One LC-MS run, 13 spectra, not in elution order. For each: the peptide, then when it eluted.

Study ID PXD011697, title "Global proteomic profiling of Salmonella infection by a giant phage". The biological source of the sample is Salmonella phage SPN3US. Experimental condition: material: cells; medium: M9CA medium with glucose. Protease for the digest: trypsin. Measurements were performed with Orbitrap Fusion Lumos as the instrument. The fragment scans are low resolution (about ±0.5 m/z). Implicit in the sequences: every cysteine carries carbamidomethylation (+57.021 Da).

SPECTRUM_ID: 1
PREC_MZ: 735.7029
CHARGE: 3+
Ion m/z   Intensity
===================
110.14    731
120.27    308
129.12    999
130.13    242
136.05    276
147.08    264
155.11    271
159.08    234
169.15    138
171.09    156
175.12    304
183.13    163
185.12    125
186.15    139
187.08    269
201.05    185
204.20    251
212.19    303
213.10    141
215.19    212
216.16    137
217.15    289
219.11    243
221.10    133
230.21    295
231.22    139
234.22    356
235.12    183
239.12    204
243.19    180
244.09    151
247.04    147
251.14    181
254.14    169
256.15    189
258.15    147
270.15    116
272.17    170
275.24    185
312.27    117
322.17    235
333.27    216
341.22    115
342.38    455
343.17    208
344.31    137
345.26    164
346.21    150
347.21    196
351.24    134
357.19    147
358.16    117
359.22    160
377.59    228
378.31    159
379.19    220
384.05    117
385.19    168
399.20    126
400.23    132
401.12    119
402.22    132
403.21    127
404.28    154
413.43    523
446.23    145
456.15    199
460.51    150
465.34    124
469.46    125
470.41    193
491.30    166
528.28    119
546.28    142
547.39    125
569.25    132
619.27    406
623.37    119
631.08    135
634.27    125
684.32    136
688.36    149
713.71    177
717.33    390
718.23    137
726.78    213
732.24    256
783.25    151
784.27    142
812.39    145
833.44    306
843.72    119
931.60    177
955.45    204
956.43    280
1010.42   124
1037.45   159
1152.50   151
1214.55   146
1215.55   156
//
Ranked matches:
1. LHAPYTEQLDGFTLQQSTR	99%
Peak labels:
110.14: immonium H
120.27: immonium F
136.05: immonium Y
175.12: y1
251.14: b2
258.15: y2-H2O
322.17: b3
342.38: b6^2+
491.30: y4
619.27: y5
812.39: b7 or y14^2+
833.44: y7
1037.45: y9 or y18-H2O^2+
1152.50: y10
Eluted at 66.8 min

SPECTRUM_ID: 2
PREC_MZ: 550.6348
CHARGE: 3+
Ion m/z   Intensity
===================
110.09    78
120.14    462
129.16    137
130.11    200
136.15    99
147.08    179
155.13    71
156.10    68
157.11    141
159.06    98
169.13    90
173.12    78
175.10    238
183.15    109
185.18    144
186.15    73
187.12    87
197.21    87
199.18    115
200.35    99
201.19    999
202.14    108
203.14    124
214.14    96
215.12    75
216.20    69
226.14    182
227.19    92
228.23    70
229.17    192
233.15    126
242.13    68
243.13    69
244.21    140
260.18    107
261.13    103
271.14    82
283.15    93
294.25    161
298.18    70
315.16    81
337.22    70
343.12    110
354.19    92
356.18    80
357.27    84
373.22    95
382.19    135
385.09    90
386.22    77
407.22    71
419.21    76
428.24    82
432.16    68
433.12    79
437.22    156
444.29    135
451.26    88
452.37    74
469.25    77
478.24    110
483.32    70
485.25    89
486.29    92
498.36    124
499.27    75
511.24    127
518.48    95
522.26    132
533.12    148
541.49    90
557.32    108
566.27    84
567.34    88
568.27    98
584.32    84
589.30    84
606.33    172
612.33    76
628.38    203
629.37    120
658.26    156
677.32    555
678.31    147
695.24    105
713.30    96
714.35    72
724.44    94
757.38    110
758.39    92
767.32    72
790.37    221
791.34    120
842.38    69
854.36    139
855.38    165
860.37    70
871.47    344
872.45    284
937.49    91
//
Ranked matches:
1. TTPQGVEFLAQALFK	99%
Peak labels:
120.14: immonium F
147.08: y1
175.10: a2
203.14: b2
294.25: y2
357.27: b7^2+
407.22: y3
428.24: b4
469.25: y8^2+
478.24: y4
485.25: b5
566.27: b6-H2O
584.32: b6
606.33: y5
677.32: y6
678.31: y6 13C
713.30: b7
724.44: y13^2+
790.37: y7
791.34: y7 13C
842.38: b8-H2O
860.37: b8
937.49: y8
Eluted at 98.0 min

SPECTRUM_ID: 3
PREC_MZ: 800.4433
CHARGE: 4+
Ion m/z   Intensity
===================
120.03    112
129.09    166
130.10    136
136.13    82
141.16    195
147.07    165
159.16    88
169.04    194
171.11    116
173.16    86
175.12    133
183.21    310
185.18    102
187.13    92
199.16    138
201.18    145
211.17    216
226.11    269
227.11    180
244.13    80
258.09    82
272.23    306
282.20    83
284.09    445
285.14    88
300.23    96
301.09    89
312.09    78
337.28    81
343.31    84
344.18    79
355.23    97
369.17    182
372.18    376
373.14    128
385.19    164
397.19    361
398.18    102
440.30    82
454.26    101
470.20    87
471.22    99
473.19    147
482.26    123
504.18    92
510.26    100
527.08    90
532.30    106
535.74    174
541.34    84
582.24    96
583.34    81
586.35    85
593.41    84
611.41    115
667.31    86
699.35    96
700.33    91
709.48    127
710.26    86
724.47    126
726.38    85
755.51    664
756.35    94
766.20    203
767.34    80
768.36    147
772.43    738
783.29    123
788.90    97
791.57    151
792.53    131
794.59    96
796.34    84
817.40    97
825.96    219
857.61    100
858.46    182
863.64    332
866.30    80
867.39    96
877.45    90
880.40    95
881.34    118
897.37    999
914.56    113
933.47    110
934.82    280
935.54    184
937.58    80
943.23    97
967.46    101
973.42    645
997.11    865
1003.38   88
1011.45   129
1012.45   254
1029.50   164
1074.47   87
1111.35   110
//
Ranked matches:
1. LPADITLVRPGSLLNEPQVDTSRPGVTPQK	99%
Peak labels:
147.07: y1
183.21: a2
211.17: b2
282.20: b3
372.18: y3
373.14: y3 13C
397.19: b4
398.18: b4 13C
473.19: y4
510.26: b5
593.41: b6-H2O or y11^2+
724.47: b7
726.38: y7
755.51: y14^2+
863.64: y24^3+
897.37: y25^3+
933.47: y17^2+
973.42: y27^3+
997.11: y28^3+
Eluted at 75.1 min

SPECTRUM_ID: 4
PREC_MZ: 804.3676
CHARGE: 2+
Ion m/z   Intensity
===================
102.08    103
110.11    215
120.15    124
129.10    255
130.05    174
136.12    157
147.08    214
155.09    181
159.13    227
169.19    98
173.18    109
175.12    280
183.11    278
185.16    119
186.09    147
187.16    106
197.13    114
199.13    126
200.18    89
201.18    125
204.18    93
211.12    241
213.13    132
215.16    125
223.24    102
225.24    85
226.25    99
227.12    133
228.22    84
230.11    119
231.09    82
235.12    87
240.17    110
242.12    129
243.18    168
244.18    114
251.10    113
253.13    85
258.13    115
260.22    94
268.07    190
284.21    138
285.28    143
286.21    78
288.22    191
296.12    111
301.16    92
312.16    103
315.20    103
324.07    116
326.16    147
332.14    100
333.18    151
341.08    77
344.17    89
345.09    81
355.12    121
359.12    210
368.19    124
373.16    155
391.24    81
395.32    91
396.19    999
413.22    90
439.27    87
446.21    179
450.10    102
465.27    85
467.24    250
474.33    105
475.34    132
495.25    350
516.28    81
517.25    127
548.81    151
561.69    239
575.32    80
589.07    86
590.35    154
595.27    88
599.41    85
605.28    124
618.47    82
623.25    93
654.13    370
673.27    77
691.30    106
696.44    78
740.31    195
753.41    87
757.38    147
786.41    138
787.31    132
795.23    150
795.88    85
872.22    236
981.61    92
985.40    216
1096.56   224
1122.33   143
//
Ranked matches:
1. EGWLHIDCSATYR	99%
Peak labels:
102.08: a1
110.11: immonium H
136.12: immonium Y
169.19: b2-H2O
175.12: y1
355.12: b3-H2O
373.16: b3
439.27: y3
595.27: a5
605.28: b5-H2O
618.47: y10^2+
623.25: b5
757.38: y6
872.22: y7
985.40: y8
1122.33: y9
Eluted at 61.4 min

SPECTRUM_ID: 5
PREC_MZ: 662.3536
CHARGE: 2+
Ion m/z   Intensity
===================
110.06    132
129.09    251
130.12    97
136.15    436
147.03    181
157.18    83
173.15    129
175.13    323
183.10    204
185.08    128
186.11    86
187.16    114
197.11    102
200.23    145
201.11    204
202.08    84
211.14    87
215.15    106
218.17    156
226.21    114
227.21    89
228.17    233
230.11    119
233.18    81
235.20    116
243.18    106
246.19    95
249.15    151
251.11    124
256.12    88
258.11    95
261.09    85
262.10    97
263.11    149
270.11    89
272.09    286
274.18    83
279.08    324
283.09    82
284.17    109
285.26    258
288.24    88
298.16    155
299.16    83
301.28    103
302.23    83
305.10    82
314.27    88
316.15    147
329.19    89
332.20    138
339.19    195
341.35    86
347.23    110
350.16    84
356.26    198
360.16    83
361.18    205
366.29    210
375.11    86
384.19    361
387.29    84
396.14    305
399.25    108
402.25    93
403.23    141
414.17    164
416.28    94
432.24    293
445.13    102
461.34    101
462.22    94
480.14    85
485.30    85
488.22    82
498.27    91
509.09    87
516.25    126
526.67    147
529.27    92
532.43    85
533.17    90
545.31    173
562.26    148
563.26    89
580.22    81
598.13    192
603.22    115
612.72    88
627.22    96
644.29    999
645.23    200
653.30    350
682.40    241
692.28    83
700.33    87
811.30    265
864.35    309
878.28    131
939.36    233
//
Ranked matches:
1. EAALQEHIASVR	99%
Peak labels:
110.06: immonium H
173.15: a2
175.13: y1
183.10: b2-H2O
201.11: b2
256.12: y2-H2O
272.09: b3
274.18: y2
361.18: y3
414.17: y4-H2O
432.24: y4
545.31: y5
653.30: precursor-H2O^2+
682.40: y6
Eluted at 44.2 min

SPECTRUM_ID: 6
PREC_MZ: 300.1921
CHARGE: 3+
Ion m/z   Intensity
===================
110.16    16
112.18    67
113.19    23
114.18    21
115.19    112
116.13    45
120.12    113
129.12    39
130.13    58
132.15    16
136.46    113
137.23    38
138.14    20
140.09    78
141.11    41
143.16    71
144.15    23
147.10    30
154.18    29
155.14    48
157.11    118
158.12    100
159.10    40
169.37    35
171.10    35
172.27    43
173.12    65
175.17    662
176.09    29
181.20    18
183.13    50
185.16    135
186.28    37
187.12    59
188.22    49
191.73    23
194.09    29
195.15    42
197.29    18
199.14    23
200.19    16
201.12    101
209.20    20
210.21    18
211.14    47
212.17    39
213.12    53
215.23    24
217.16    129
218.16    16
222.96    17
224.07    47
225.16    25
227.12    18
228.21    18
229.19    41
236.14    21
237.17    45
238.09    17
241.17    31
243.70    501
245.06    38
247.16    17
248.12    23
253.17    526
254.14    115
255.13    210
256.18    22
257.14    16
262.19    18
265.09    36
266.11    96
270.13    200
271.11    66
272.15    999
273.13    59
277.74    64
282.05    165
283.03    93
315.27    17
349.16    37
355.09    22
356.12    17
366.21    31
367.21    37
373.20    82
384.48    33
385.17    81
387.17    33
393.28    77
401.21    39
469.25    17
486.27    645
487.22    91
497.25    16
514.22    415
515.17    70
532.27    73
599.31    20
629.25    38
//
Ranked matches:
1. IRPFLPR	99%
Peak labels:
120.12: immonium F
136.46: y2^2+
157.11: y1-H2O
175.17: y1
255.13: y2-NH3
270.13: b2
272.15: y2
385.17: y3
514.22: b4
515.17: b4 13C
532.27: y4
629.25: y5
Eluted at 44.6 min

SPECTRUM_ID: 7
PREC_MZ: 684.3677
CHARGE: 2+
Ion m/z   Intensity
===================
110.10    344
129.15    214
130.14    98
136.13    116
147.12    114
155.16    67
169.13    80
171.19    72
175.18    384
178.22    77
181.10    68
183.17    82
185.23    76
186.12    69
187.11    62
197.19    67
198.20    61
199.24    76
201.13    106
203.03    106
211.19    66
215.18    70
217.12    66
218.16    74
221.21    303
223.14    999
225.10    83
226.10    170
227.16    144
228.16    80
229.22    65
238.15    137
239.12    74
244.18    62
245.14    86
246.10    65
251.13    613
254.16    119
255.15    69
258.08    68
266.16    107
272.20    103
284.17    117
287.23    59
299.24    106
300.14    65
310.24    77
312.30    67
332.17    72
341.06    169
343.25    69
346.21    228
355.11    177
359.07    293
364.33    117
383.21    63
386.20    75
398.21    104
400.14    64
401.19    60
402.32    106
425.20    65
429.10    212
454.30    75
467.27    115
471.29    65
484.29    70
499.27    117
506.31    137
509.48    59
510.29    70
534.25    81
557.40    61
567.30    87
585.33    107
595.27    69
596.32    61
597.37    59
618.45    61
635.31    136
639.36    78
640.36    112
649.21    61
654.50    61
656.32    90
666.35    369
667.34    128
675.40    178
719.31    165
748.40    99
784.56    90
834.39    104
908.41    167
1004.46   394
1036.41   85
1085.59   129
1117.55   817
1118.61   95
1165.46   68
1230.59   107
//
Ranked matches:
1. HIIGLDTSEAVGR	99%
Peak labels:
175.18: y1
215.18: y2-NH3
223.14: a2
251.13: b2
346.21: b3-H2O
364.33: b3
402.32: y4
506.31: a5
534.25: b5
649.21: b6
675.40: precursor-H2O^2+
719.31: y7
834.39: y8
1004.46: y10
1117.55: y11
1118.61: y11 13C
1230.59: y12
Eluted at 52.7 min

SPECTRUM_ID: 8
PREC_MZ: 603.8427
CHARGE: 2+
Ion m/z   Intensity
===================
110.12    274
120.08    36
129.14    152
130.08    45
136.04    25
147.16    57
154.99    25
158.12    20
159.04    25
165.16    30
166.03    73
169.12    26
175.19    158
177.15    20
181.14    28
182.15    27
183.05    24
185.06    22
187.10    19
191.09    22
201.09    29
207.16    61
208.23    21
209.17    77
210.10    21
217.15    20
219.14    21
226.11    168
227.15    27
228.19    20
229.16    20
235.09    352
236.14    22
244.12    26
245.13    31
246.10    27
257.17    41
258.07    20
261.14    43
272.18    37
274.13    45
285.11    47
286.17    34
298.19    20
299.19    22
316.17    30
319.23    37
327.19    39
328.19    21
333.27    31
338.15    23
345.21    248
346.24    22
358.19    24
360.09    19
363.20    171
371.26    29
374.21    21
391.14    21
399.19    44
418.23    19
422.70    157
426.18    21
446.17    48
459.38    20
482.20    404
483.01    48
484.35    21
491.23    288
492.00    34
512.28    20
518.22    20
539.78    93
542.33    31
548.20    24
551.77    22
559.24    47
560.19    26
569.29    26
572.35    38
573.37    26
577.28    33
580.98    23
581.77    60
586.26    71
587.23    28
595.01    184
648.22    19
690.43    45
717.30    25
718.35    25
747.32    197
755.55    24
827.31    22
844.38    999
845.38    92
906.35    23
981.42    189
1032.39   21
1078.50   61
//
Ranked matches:
1. KPHPGMLISAR	99%
Peak labels:
110.12: immonium H
175.19: y1
226.11: b2
246.10: y2
345.21: b3-H2O
363.20: b3
422.70: y8^2+
446.17: y4
482.20: y9-H2O^2+
491.23: y9^2+
539.78: y10^2+
559.24: y5
595.01: precursor-H2O^2+
648.22: b6
747.32: y7
844.38: y8
845.38: y8 13C
981.42: y9
1032.39: b10
1078.50: y10
Eluted at 39.3 min

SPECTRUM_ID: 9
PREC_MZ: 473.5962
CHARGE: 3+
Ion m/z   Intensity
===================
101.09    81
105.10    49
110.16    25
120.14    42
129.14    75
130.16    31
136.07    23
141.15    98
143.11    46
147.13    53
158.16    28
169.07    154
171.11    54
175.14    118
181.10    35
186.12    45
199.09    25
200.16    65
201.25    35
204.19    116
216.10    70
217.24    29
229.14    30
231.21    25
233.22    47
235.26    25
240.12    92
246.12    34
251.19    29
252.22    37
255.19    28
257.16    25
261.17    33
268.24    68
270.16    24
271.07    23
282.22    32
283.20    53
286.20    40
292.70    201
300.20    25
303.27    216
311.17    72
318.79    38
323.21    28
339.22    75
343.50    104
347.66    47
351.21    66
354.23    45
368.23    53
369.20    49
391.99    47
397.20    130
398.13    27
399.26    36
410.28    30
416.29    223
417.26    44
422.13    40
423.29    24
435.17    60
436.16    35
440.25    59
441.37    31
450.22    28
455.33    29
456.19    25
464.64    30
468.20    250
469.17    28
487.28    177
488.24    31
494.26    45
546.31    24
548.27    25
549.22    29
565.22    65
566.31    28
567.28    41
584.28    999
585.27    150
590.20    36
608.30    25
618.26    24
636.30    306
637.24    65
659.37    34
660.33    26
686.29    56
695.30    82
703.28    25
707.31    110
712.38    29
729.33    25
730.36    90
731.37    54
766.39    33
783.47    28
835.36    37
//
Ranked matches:
1. APAVEPAAQPALGAR	95%
2. APEAVPAAQPALGAR	5%
The evidence is split between these peptides.
Peak labels, assuming the first:
141.15: a2
169.07: b2
175.14: y1
240.12: b3
246.12: y2
292.70: y6^2+
303.27: y3
339.22: b4
416.29: y4
417.26: y4 13C
468.20: b5
469.17: b5 13C
487.28: y5
488.24: y5 13C
565.22: b6
584.28: y6
585.27: y6 13C
636.30: b7
637.24: b7 13C
707.31: b8
712.38: y7
783.47: y8
835.36: b9
Eluted at 45.5 min

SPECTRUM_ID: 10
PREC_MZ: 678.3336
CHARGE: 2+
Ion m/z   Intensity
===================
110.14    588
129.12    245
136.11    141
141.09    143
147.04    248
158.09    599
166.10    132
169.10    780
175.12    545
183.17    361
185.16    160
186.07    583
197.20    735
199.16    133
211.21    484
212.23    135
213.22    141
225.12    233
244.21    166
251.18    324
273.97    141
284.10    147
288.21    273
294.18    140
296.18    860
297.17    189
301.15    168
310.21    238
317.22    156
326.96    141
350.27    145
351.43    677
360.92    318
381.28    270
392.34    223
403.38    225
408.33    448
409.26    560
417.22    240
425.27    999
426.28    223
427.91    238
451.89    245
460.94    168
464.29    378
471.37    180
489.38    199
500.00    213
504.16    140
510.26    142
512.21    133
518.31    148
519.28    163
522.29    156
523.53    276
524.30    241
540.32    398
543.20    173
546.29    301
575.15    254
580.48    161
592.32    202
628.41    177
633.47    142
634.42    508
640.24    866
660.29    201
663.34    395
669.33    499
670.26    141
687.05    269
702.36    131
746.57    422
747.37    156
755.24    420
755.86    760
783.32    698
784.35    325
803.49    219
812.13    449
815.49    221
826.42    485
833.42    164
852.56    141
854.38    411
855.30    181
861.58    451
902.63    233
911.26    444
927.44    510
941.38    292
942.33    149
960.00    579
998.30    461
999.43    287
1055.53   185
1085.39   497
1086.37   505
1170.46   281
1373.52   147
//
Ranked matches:
1. NADQTYAQIGFK	99%
Peak labels:
129.12: y1-H2O
136.11: immonium Y
147.04: y1
158.09: a2
169.10: b2-NH3
186.07: b2
284.10: b3-NH3
294.18: y2
301.15: b3
351.43: y3
464.29: y4
512.21: b5-H2O
592.32: y5
663.34: y6
669.33: precursor-H2O^2+
826.42: y7
927.44: y8
1055.53: y9
1170.46: y10
Eluted at 52.4 min

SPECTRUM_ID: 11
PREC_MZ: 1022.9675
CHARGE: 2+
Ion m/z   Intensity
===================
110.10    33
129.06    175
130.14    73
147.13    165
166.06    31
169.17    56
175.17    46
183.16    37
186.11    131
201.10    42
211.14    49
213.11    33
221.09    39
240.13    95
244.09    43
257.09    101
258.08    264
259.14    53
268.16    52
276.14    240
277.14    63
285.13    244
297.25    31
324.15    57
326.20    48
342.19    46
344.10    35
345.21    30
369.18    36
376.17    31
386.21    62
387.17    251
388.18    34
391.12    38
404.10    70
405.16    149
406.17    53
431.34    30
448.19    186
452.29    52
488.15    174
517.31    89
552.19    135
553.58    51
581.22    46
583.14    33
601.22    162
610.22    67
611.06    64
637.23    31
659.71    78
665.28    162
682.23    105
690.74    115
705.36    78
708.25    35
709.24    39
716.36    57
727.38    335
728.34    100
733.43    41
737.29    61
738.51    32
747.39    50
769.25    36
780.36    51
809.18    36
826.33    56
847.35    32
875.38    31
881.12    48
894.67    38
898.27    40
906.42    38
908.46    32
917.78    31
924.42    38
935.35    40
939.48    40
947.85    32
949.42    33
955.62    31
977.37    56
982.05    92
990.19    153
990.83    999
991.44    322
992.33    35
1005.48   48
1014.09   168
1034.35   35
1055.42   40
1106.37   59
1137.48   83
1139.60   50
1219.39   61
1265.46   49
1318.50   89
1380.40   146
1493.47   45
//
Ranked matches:
1. GQASLDRFDFQDLM(ox)EEK	99%
Peak labels:
129.06: y1-H2O
147.13: y1
169.17: b2-NH3
186.11: b2
240.13: b3-NH3
257.09: b3
258.08: y2-H2O
276.14: y2
326.20: b4-H2O
344.10: b4
387.17: y3-H2O
405.16: y3
406.17: y3 13C
552.19: y4
665.28: y5
690.74: b12^2+
728.34: b7
737.29: y11^2+
780.36: y6
875.38: b8
908.46: y7
1014.09: precursor-H2O^2+
1055.42: y8
1137.48: b10
Eluted at 66.6 min

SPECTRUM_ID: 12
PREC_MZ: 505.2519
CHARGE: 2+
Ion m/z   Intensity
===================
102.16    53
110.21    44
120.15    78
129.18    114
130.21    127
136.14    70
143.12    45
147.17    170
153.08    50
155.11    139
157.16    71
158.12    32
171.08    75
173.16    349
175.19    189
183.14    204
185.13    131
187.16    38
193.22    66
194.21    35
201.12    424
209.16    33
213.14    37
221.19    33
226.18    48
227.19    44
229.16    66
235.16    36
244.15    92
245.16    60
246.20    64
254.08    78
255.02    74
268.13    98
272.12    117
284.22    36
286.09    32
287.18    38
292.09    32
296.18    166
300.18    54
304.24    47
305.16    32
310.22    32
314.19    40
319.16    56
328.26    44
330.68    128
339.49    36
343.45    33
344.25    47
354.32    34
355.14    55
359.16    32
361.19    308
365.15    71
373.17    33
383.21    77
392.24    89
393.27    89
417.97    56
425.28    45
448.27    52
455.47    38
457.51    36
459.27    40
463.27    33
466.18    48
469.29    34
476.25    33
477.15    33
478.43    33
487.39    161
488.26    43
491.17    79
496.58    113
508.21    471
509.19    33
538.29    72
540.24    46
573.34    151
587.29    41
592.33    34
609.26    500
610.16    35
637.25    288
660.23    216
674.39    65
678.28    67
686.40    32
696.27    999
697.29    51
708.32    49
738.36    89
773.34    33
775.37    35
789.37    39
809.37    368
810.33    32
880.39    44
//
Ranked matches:
1. EALSTFGER	99%
Peak labels:
120.15: immonium F
173.16: a2
175.19: y1
183.14: b2-H2O
201.12: b2
296.18: b3-H2O or y5-H2O^2+
314.19: b3
361.19: y3
383.21: b4-H2O
491.17: y4-NH3
508.21: y4
509.19: y4 13C
609.26: y5
610.16: y5 13C
696.27: y6
697.29: y6 13C
809.37: y7
810.33: y7 13C
880.39: y8
Eluted at 41.4 min

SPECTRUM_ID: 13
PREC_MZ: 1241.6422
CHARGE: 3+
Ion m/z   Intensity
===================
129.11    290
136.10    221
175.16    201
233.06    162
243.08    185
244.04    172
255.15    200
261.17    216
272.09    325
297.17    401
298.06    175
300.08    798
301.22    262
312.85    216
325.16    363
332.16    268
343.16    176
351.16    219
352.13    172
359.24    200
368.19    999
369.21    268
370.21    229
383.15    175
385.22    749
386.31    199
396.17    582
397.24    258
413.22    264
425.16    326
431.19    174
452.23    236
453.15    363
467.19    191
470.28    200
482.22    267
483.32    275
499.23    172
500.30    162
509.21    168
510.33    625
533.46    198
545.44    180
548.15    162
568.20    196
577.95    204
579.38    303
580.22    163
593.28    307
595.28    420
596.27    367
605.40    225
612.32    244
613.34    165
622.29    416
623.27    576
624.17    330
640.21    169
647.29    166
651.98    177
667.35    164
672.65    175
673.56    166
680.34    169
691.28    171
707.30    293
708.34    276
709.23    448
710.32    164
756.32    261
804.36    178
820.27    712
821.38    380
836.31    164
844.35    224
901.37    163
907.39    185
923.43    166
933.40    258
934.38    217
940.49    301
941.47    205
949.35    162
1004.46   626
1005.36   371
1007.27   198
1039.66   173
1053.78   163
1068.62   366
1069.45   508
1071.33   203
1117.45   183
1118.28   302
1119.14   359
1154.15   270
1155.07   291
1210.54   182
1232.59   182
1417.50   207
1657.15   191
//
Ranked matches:
1. AGNGLGGLSTM(ox)LSEIAVGYDNSLKQLLAILNSM(ox)SPR	98%
Peak labels:
129.11: b2
136.10: immonium Y
175.16: y1
243.08: b3
255.15: y2-NH3
272.09: y2
297.17: y5^2+
300.08: b4
359.24: y3
396.17: b5-NH3
413.22: b5
452.23: b6-H2O
453.15: b6-NH3
467.19: y8^2+
470.28: b6
499.23: a7
509.21: b7-H2O
593.28: y5
612.32: a8
622.29: b8-H2O
623.27: b8-NH3
640.21: b8
707.30: y6
820.27: y7
821.38: y7 13C
933.40: y8
1004.46: y9
1005.36: y9 13C
1068.62: y19^2+
1117.45: y10
1118.28: y20^2+
1119.14: b23^2+
Eluted at 138.2 min